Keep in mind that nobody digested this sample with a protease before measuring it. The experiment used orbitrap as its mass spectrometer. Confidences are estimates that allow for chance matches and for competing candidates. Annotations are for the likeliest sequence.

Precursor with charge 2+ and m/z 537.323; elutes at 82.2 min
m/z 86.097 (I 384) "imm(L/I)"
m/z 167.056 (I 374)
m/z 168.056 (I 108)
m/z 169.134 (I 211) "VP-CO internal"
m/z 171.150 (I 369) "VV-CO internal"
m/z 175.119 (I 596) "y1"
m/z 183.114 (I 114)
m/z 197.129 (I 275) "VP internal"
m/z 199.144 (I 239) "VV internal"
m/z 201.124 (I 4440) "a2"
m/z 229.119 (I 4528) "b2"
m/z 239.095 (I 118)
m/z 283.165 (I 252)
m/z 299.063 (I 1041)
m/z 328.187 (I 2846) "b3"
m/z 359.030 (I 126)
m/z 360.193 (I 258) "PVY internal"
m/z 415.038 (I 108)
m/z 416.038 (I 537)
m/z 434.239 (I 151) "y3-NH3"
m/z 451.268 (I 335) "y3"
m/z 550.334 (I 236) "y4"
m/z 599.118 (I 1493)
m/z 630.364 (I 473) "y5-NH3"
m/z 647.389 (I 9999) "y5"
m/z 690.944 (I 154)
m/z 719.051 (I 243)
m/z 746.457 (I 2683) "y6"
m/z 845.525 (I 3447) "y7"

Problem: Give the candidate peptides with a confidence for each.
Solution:
1) DIVVPVYLR | almost certain

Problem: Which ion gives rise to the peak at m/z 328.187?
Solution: m/z 328.187 is assigned as b3, that is, the first 3 residues (DIV), charge 1+.

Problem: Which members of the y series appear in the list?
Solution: y1, y3, y4, y5, y6 and y7.